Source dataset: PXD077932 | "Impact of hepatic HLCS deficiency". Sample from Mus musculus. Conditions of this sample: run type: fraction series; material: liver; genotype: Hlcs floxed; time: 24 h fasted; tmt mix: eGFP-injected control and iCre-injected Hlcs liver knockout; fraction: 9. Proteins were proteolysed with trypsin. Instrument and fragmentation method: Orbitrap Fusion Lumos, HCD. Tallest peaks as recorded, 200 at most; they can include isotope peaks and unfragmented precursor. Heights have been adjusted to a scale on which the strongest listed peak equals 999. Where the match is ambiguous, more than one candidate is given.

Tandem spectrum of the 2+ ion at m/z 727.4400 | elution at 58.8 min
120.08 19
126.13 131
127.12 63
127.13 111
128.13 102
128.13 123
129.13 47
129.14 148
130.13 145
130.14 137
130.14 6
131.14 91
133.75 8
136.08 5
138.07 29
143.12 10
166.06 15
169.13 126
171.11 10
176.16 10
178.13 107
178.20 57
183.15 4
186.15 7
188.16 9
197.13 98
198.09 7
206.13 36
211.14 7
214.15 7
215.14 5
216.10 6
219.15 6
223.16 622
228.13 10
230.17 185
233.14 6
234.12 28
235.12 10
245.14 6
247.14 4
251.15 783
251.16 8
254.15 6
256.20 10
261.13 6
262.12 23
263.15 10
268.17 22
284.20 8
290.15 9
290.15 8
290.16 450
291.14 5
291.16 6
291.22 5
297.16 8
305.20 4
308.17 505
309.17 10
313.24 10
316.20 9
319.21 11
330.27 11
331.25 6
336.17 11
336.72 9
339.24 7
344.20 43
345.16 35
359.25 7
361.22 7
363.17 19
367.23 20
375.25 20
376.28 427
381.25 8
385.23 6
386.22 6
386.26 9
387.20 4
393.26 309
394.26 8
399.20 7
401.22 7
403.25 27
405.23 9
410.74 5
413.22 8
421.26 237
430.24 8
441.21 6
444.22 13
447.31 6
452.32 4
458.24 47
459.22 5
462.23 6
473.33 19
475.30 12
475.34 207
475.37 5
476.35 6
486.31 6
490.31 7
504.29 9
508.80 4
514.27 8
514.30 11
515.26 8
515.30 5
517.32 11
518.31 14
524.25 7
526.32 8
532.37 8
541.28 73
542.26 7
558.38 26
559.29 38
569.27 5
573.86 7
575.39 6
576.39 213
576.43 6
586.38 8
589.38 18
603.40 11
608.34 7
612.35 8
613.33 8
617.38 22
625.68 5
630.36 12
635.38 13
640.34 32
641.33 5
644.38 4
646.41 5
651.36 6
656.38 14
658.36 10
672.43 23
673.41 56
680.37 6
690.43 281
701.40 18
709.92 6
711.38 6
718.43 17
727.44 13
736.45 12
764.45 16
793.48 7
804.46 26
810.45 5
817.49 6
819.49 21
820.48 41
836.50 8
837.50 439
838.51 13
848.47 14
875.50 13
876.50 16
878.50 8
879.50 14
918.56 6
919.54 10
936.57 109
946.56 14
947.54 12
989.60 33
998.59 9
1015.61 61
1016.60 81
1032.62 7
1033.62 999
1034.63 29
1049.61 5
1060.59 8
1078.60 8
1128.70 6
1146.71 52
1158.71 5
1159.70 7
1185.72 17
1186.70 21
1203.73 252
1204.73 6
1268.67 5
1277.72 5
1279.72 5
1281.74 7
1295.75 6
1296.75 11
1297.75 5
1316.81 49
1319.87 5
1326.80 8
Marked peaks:
376.28: y1 +K[TMT6plex]
475.34: y2 +V
576.39: y3 +T
690.43: y4 +N
837.50: y5 +F
936.57: y6 +V
1033.62: y7 +P
517.32: y7++
1146.71: y8 +L
573.86: y8++
1203.73: y9 +G
1316.81: y10 +L
251.15: b2 +HL
308.17: b3 +G
421.26: b4 +L
518.31: b5 +P
617.38: b6 +V
764.45: b7 +F
1078.60: b10 +NTV
359.25: y1-NH3
558.38: y3-H2O
672.43: y4-H2O
673.41: y4-NH3
819.49: y5-H2O
820.48: y5-NH3
410.74: y5-NH3++
918.56: y6-H2O
919.54: y6-NH3
1015.61: y7-H2O
1016.60: y7-NH3
508.80: y7-NH3++
1128.70: y8-H2O
1185.72: y9-H2O
1186.70: y9-NH3
233.14: b2-H2O
290.16: b3-H2O
403.25: b4-H2O
1060.59: b10-H2O
223.16: a2
393.26: a4
490.31: a5
589.38: a6
736.45: a7
718.43: prec-H2O++
727.44: prec++
143.12: internal LG-CO
169.13: internal PV-CO
171.11: internal LG
183.15: internal LP-CO
197.13: internal PV
198.09: internal NT-H2O
211.14: internal LP
216.10: internal NT
219.15: internal VF-CO
234.12: internal FN-CO
247.14: internal VF
262.12: internal FN
268.17: internal GLP
284.20: internal LGL
344.20: internal PVF
345.16: internal FNT-H2O
363.17: internal FNT
367.23: internal GLPV
381.25: internal LGLP
458.24: internal PVFN
462.23: internal VFNT
559.29: internal PVFNT
658.36: internal PVFNTV
120.08: immonium F
230.17: whole tag
126.13: reporter
127.12: reporter
127.13: reporter
128.13: reporter
128.13: reporter
129.13: reporter
129.14: reporter
130.13: reporter
130.14: reporter
130.14: reporter
131.14: reporter
291.16: b3-H2O 13C
309.17: b3 13C
394.26: a4 13C
476.35: y2 13C
838.51: y5 13C
1034.63: y7 13C
1204.73: y9 13C
Proposed peptide: HLGLPVFNTVK[TMT6plex]
Match probability: 99%
PTMs: a TMT 6/10/11-plex tag on K11 | Calculated mass: 1452.8656 Da | Mass error: -0.1 ppm | Intensity explained: 87% | Bonds covered: 10 of 10 | Source protein: Succinate--CoA ligase [ADP/GDP-forming] subunit alpha, mitochondrial (Suclg1, Q9WUM5) | Observed mass: 1452.865 Da